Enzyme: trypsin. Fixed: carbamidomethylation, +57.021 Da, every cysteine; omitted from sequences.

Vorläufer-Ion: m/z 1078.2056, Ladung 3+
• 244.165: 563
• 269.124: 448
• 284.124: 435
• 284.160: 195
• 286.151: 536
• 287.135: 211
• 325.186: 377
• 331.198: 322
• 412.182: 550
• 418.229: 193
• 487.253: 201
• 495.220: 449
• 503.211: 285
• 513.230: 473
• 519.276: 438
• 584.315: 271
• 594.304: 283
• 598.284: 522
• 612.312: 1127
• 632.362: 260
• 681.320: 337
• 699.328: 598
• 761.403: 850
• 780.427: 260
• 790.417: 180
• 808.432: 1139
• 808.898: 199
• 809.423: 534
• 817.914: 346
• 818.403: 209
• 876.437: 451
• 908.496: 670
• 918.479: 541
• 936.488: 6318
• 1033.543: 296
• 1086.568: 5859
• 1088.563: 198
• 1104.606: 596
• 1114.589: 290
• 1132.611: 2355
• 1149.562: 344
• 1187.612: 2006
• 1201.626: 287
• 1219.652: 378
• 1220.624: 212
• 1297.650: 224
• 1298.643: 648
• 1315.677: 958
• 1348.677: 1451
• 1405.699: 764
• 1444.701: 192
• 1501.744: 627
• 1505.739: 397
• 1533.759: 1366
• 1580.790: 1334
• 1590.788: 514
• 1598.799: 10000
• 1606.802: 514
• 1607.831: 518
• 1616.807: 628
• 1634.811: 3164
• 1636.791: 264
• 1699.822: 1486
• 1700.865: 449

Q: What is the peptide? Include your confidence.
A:
1. ERPQTPVQPVSEGQTPGEQTPIDELTSSPK: high, 99%

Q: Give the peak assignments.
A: 244.165: y2, 269.124: b2-NH3, 284.124: PGE internal, 284.160: PVS internal, 286.151: b2, 287.135: GQT internal, 325.186: PVQ internal, 331.198: y3, 412.182: PGEQ internal, 418.229: y4, 513.230: PGEQT internal, 519.276: y5, 584.315: a5, 594.304: y11²⁺, 598.284: PVSEGQ internal, 612.312: b5, 632.362: y6, 761.403: y7, 790.417: b7-H2O, 808.432: b7, 808.898: b15-H2O²⁺, 817.914: b15²⁺, 876.437: y8, 908.496: a8, 918.479: b8-H2O, 936.488: b8, 1033.543: b9, 1086.568: y10, 1114.589: b10-H2O, 1132.611: b10, 1187.612: y11, 1201.626: b11-H2O, 1219.652: b11, 1297.650: y12-H2O, 1298.643: y12-NH3, 1315.677: y12, 1348.677: b12, 1405.699: b13, 1444.701: y13, 1501.744: y14, 1533.759: b14, 1580.790: y15-H2O, 1598.799: y15, 1616.807: b15-H2O, 1634.811: b15, 1699.822: y16

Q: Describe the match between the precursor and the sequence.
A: Computed m/z 1078.2038, giving +1.7 ppm error.

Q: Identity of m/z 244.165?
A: What appears at m/z 244.165 is y2, namely the last 2 residues (PK), charge 1+.